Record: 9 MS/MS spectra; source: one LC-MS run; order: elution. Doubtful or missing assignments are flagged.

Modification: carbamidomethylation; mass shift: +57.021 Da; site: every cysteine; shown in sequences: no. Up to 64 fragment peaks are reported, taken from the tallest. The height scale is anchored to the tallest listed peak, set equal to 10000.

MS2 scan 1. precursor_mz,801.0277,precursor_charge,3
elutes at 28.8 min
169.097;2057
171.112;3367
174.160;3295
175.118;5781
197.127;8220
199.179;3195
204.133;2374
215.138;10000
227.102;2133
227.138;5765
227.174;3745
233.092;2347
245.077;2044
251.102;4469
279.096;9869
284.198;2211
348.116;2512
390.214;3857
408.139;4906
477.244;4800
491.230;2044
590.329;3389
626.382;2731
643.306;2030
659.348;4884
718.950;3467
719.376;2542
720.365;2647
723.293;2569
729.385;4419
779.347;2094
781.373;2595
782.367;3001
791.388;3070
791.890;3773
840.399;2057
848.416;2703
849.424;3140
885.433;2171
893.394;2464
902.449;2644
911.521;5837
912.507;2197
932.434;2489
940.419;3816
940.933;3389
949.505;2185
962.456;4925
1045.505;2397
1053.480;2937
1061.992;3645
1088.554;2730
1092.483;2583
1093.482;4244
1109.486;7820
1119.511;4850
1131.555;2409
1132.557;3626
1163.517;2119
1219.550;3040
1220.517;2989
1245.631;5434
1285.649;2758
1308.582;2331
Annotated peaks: {"y3+ +GWK": 390.214, "y4+ +S": 477.244, "y5+ +L": 590.329, "y6+ +E": 719.376, "y7+ +E": 848.416, "y8+ +N": 962.456, "y9+ +M[Oxidation]": 1109.486, "y11+ +AQ": 1308.582, "y16++": 940.419, "b2+ +YD": 279.096, "b3+ +E": 408.139, "b7+": 893.394, "b9+ +AQ": 1092.483, "b10+ +A": 1163.517, "y10-H2O+": 1219.550, "y10-NH3+": 1220.517, "a2+": 251.102, "y7+ isotope": 849.424, "b9+ isotope": 1093.482}
Likeliest peptide: YDELDKEAQAQM[Oxidation]NEELSGWK as its M+1 isotope
P(correct): 0.99
Modified residues: oxidation on M12; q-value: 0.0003; Residues the ladder does not order: Y1-D2, D5-E7, A8-Q9, G18-K20

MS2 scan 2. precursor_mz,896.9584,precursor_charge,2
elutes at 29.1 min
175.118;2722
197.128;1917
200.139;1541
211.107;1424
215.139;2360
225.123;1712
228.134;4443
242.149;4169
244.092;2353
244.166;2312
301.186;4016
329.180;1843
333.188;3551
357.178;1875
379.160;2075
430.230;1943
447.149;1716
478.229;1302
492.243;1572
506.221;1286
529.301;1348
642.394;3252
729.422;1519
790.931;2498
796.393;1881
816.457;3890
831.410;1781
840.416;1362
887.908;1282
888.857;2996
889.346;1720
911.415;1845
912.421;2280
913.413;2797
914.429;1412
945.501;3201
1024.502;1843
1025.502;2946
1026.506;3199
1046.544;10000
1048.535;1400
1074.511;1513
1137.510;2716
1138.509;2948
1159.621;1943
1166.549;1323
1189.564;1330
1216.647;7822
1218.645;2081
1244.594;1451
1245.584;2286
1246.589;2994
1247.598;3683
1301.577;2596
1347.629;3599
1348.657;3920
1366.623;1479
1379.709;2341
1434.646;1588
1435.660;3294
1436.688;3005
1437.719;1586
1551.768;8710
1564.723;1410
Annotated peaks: {"y1+ +R": 175.118, "y3+ +SA": 333.188, "y6+ +PVI": 642.394, "y7+ +S": 729.422, "y8+ +S": 816.457, "y9+ +E": 945.501, "y10+ +T": 1046.544, "y11+ +L": 1159.621, "y12+ +G": 1216.647, "y13+ +Y": 1379.709, "y15+ +N[Deamidated]G": 1551.768, "y16++ +Q": 840.416, "b2+ +IQ": 242.149, "b3+ +N[Deamidated]": 357.178, "b13+": 1347.629, "y16-H2O++": 831.410, "b2-NH3+": 225.123, "a3+": 329.180}
Likeliest peptide: IQN[Deamidated]GYGLTESSPVISAR
P(correct): 0.98
Modified residues: deamidation on N3; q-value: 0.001; Residues the ladder does not order: P12-V13, S15-A16

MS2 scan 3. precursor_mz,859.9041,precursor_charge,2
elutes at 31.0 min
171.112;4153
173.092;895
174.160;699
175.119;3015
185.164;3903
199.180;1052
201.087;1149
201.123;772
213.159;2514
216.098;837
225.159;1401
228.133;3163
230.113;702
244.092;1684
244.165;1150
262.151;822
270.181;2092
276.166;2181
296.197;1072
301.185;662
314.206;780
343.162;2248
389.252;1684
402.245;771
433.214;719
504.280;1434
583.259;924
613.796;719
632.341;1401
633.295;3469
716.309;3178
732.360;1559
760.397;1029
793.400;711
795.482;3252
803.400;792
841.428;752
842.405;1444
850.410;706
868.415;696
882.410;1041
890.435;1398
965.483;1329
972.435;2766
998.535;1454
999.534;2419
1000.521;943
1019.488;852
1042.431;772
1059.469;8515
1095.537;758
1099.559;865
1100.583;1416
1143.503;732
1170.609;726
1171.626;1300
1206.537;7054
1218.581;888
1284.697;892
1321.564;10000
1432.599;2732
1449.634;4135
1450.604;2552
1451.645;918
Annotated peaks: {"y1+ +R": 175.119, "y2+ +T": 276.166, "y3+ +I": 389.252, "y4+ +D": 504.280, "y5+ +Q": 632.341, "y6+ +Q": 760.397, "y8+ +D[Dehydrated]D": 972.435, "y9+ +S": 1059.469, "y10+ +F": 1206.537, "y11+ +D": 1321.564, "y12+ +Q": 1449.634, "b2+ +GL": 171.112, "b3+ +V": 270.181, "y12-NH3+": 1432.599, "y12-H2O++": 716.309, "int(LV-CO)": 185.164, "int(LV)": 213.159, "int(QD-CO)": 216.098, "int(VQ)": 228.133, "int(QD)": 244.092, "int(VQD)": 343.162}
Likeliest peptide: GLVQDFSD[Dehydrated]DQQDITR
P(correct): 0.45
Runners-up: GLVQDFSDD[Dehydrated]QQDITR 0.45
Same sequence; the site is what is uncertain.

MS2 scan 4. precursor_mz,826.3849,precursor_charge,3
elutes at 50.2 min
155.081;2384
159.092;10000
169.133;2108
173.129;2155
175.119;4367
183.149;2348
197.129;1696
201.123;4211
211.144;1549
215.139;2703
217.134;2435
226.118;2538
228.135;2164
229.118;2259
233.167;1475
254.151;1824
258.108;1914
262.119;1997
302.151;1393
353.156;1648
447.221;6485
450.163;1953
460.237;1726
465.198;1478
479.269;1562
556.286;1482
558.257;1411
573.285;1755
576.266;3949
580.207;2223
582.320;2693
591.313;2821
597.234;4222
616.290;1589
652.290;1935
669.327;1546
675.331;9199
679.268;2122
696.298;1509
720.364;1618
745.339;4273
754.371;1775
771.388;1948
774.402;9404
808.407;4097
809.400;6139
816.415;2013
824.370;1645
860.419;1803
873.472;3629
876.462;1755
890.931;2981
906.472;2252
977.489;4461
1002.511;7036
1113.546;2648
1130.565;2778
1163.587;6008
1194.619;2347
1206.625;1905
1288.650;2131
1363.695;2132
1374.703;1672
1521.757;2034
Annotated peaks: {"y4+": 447.221, "y5+ +E": 576.266, "y6+ +V": 675.331, "y7+ +V": 774.402, "y8+ +V": 873.472, "y9+ +E": 1002.511, "y10+ +Q": 1130.565, "y14++": 809.400, "y15++ +Y": 890.931, "b4+": 450.163, "b5+ +F": 597.234, "b6+ +V": 696.298, "y5-H2O+": 558.257, "y10-NH3+": 1113.546, "b5-NH3+": 580.207, "b6-NH3+": 679.268, "int(EV-CO)": 201.123, "int(EV)": 229.118, "int(QE)": 258.108, "int(NF)": 262.119, "int(PFG)": 302.151, "int(PFGWQ)": 616.290, "immonium W": 159.092}
Likeliest peptide: DGYNFVYPFGWQEVVVEGQDK as its M+1 isotope
P(correct): 0.99
Modified residues: none; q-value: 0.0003; Residues the ladder does not order: D1-N4, P8-W11, G18-K21

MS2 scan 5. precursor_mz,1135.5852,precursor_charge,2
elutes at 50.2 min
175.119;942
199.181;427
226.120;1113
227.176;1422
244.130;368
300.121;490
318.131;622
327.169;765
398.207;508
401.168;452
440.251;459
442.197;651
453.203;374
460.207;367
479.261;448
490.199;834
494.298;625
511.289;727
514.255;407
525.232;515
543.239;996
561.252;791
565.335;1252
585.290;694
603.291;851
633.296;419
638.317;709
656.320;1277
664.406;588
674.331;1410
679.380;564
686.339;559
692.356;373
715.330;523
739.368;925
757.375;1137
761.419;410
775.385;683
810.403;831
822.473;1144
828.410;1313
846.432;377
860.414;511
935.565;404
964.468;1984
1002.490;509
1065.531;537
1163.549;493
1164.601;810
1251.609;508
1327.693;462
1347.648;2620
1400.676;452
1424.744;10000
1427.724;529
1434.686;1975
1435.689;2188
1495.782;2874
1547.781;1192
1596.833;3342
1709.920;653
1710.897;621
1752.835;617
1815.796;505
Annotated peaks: {"y4+": 494.298, "y5+ +A": 565.335, "y6+ +V": 664.406, "y8+ +SA": 822.473, "y9+ +I": 935.565, "y12+ +YND": 1327.693, "y13+ +P": 1424.744, "y14+ +A": 1495.782, "y15+ +T": 1596.833, "y16+ +L": 1709.920, "b3+ +AAT": 244.130, "b5+ +TD": 460.207, "b6+ +T": 561.252, "b7+ +L": 674.331, "b8+ +T": 775.385, "b9+ +A": 846.432, "b3-H2O+": 226.120, "b4-H2O+": 327.169, "b5-H2O+": 442.197, "b6-H2O+": 543.239, "b7-H2O+": 656.320, "b8-H2O+": 757.375, "b9-H2O+": 828.410, "int(TTD-H2O)": 300.121, "int(TTD)": 318.131}
Likeliest peptide: AATTDTLTAPYNDISAVASLFK
P(correct): 0.75

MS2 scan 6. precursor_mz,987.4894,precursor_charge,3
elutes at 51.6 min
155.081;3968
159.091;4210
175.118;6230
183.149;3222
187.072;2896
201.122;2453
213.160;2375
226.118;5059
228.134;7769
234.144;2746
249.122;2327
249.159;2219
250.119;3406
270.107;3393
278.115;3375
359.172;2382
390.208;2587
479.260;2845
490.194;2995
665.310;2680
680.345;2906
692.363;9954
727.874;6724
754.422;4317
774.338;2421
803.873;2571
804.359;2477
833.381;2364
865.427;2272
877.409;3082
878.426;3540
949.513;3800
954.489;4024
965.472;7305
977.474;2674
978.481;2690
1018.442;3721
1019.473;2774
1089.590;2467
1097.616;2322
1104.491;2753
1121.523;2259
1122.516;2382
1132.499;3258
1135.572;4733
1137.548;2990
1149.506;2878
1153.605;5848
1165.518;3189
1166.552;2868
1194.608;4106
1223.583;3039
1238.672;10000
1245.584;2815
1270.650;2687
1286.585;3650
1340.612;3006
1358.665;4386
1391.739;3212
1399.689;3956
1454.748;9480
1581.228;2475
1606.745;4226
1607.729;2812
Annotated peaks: {"y1+ +R": 175.118, "y6+": 680.345, "y7++ +V": 390.208, "y9+ +GL": 949.513, "y11+ +GF": 1153.605, "y14+ +PGF": 1454.748, "y14++": 727.874, "b2+ +LN": 228.134, "b11+": 1245.584, "b12+ +I": 1358.665, "y11-H2O+": 1135.572, "int(PGFG)": 359.172}
Likeliest peptide: LNIPGQANNCYIFPGFGFGLVM[Oxidation]SGTIR as its M+1 isotope
P(correct): 0.80

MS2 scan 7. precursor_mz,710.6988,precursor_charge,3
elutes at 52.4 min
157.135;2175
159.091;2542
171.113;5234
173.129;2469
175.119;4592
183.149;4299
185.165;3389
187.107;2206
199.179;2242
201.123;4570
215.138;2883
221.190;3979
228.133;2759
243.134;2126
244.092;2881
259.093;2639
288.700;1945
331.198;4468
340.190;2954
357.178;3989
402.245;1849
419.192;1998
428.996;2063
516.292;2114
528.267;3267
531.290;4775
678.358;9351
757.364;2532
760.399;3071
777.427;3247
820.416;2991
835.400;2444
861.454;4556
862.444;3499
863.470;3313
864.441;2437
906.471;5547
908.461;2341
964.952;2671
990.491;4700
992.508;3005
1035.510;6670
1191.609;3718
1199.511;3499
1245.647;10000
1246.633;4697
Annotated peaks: {"y1+ +R": 175.119, "y3+ +NL": 402.245, "y4+ +E": 531.290, "y5+ +F": 678.358, "y6+ +V": 777.427, "y7+ +E": 906.471, "y8+ +E": 1035.510, "y10+ +PI": 1245.647, "b5+": 528.267, "y6-NH3+": 760.399, "int(PIE)": 340.190, "int(LEN)": 357.178}
Likeliest peptide: EAVDLENIPIEEVFENLR as its M+1 isotope
P(correct): 0.99
Modified residues: none; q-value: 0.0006; Residues the ladder does not order: E1-L5, E6-I8, P9-I10, N16-L17

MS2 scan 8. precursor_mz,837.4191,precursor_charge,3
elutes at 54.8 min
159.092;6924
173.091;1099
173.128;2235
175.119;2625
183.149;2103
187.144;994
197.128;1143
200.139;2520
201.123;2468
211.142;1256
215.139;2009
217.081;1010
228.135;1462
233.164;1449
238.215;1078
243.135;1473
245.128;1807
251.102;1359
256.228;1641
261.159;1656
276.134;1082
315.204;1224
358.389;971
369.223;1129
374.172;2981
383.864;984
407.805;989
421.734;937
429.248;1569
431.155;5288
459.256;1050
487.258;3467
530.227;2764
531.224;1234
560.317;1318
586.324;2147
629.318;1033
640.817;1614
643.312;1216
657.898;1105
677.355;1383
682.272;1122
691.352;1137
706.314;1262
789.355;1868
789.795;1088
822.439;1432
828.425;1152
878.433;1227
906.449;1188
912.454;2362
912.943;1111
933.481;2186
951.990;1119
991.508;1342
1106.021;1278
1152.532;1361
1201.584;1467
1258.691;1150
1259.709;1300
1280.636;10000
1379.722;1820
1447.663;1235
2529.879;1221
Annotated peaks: {"y1+ +R": 175.119, "y6+": 706.314, "y11+": 1280.636, "y11++": 640.817, "y16++": 933.481, "b3+ +DEW": 431.155, "b4+ +V": 530.227, "b5+ +L": 643.312, "a2+": 217.081, "int(PFE)": 374.172, "int(LPFE)": 487.258, "int(PFEIV)": 586.324, "immonium W": 159.092}
Likeliest peptide: DEWVLPFEIVPIINHPDFGDR as its M+2 isotope
P(correct): 0.85
Modified residues: none; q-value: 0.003; Residues the ladder does not order: D1-W3, P6-V10, P11-H15, P16-D20

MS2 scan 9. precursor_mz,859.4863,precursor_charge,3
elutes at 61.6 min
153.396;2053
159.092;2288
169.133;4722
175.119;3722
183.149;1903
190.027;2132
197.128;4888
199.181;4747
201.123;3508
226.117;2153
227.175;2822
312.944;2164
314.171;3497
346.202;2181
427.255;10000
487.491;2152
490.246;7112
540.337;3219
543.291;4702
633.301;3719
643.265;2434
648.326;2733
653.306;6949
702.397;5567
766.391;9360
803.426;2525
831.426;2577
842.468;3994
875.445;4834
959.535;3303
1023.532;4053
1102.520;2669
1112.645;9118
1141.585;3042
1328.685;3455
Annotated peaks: {"y1+ +R": 175.119, "y4+ +PM[Oxidation]A": 490.246, "y5+ +Y": 653.306, "y6+ +L": 766.391, "y9+ +GSI": 1023.532, "b2+ +LI": 227.175, "b4+ +AE": 427.255, "b5+ +I": 540.337, "y6-CH4SO+": 702.397, "y9-CH4SO+": 959.535, "a2+": 199.181, "int(IAE)": 314.171, "int(PVGAAF)": 543.291}
Likeliest peptide: LIAEIPVGAAFPLLFGSILYPM[Oxidation]AR as its M+1 isotope
P(correct): 0.80
Runners-up: LIAEIPVGAAFPLLFGSILYP[Oxidation]MAR as its M+1 isotope 0.05
Same sequence; the site is what is uncertain.

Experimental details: The sample was prepared from Nicotiana benthamiana. Sample details: material: leaf; treatment: biotin labelling; time: 2 h; extract: streptavidin enrichment of biotinylated proteins. enzyme=trypsin. The peptide ions were fragmented by HCD; the mass spectrometer was Q Exactive.